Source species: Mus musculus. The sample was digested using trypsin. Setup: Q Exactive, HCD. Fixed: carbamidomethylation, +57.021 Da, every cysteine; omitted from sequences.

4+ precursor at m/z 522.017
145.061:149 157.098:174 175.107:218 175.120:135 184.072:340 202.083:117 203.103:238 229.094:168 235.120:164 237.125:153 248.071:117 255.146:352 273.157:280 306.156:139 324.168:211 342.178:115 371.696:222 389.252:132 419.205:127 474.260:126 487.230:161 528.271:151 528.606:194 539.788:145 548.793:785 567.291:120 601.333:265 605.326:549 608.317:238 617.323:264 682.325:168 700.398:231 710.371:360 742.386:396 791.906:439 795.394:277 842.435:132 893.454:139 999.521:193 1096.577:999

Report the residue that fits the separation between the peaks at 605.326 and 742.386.
The two peaks differ by 137.060; this matches histidine (H), residue mass 137.059.

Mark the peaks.
175.120: y1, 389.252: y3, 605.326: y5, 742.386: y6, 371.696: y6++, 999.521: y9, 1096.577: y10, 548.793: y10++, 617.323: y11++, 710.371: y13++, 791.906: y14++, 528.271: y14+++, 842.435: y15++, 145.061: b2, 202.083: b3, 539.788: y10-H2O++, 608.317: y11-H2O++, 184.072: b3-H2O, 157.098: int GV, 175.107: int TT-CO, 203.103: int TT, 235.120: int HP, 306.156: int SVH-H2O, 324.168: int SVH, 487.230: int YSVH, 528.606: y14+++ isotope

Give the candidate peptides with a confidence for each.
GSGVTTYSVHPGTVHSELTR
Estimated confidence: very high

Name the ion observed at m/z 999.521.
m/z 999.521, ion y9, the last 9 residues (GTVHSELTR), charge 1+.